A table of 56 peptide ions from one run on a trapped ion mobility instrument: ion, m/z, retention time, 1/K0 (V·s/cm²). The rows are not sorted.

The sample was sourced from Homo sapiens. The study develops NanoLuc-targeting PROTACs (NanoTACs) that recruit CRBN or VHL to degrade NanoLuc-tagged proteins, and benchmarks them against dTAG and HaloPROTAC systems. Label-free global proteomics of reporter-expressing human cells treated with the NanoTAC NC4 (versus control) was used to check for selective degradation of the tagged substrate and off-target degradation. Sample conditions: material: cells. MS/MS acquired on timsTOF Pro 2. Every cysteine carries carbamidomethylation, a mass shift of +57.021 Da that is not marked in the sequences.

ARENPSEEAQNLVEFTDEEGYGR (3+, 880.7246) RT 85.3 min; 1/K0 = 0.924
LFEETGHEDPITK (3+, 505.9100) RT 54.1 min; 1/K0 = 0.757
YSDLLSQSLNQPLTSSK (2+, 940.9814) RT 84.8 min; 1/K0 = 1.107
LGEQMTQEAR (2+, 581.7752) RT 40.5 min; 1/K0 = 0.853
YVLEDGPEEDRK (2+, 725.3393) RT 43.0 min; 1/K0 = 0.953
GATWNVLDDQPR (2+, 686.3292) RT 72.3 min; 1/K0 = 0.953
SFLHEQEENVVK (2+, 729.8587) RT 51.1 min; 1/K0 = 0.985
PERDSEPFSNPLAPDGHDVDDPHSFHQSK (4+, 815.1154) RT 63.0 min; 1/K0 = 0.957
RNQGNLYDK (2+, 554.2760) RT 11.6 min; 1/K0 = 0.843
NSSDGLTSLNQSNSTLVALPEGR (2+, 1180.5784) RT 87.3 min; 1/K0 = 1.223
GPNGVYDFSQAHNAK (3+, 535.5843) RT 46.0 min; 1/K0 = 0.807
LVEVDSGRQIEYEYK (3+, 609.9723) RT 62.2 min; 1/K0 = 0.836
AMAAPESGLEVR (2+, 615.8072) RT 55.6 min; 1/K0 = 0.885
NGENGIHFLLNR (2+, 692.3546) RT 67.4 min; 1/K0 = 0.972
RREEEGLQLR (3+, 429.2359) RT 33.4 min; 1/K0 = 0.757
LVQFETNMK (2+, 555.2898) RT 57.1 min; 1/K0 = 0.858
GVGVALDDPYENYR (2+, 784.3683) RT 76.9 min; 1/K0 = 0.997
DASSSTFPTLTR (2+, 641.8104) RT 65.1 min; 1/K0 = 0.903
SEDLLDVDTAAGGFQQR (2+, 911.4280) RT 85.9 min; 1/K0 = 1.064
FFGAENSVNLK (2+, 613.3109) RT 67.7 min; 1/K0 = 0.890
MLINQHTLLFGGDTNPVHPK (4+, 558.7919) RT 80.5 min; 1/K0 = 0.851
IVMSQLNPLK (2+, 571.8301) RT 76.0 min; 1/K0 = 0.855
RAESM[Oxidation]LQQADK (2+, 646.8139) RT 34.5 min; 1/K0 = 0.904
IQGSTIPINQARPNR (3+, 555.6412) RT 45.6 min; 1/K0 = 0.827
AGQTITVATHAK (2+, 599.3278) RT 15.3 min; 1/K0 = 0.919
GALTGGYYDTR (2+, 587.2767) RT 49.2 min; 1/K0 = 0.895
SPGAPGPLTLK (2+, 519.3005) RT 54.9 min; 1/K0 = 0.812
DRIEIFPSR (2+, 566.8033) RT 59.5 min; 1/K0 = 0.847
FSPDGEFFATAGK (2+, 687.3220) RT 79.0 min; 1/K0 = 0.927
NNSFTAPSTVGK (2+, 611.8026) RT 44.4 min; 1/K0 = 0.883
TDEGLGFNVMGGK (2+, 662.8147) RT 75.8 min; 1/K0 = 0.925
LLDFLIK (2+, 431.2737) RT 93.0 min; 1/K0 = 0.780
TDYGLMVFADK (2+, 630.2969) RT 88.6 min; 1/K0 = 0.904
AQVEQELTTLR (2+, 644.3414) RT 63.3 min; 1/K0 = 0.909
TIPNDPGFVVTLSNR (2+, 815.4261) RT 85.9 min; 1/K0 = 1.034
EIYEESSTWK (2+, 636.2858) RT 55.2 min; 1/K0 = 0.901
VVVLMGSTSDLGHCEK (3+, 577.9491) RT 61.4 min; 1/K0 = 0.855
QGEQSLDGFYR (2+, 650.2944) RT 60.6 min; 1/K0 = 0.914
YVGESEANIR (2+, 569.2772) RT 43.0 min; 1/K0 = 0.863
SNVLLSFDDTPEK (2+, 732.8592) RT 80.6 min; 1/K0 = 0.987
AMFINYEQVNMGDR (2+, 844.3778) RT 84.2 min; 1/K0 = 1.026
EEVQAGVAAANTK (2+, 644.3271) RT 38.5 min; 1/K0 = 0.902
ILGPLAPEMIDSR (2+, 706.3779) RT 88.0 min; 1/K0 = 0.947
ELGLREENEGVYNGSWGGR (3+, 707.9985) RT 70.3 min; 1/K0 = 0.853
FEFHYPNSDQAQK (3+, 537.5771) RT 56.9 min; 1/K0 = 0.781
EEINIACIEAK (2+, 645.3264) RT 70.0 min; 1/K0 = 0.932
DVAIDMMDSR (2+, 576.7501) RT 69.2 min; 1/K0 = 0.868
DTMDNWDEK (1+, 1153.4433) RT 49.9 min; 1/K0 = 1.500
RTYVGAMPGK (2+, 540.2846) RT 35.8 min; 1/K0 = 0.838
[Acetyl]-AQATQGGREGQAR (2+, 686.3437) RT 61.5 min; 1/K0 = 0.990
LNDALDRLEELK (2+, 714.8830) RT 76.8 min; 1/K0 = 1.015
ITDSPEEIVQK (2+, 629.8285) RT 53.7 min; 1/K0 = 0.897
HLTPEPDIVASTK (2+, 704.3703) RT 51.5 min; 1/K0 = 0.959
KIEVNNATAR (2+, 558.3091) RT 13.1 min; 1/K0 = 0.834
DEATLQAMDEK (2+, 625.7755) RT 50.1 min; 1/K0 = 0.890
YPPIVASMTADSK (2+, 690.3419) RT 72.3 min; 1/K0 = 0.961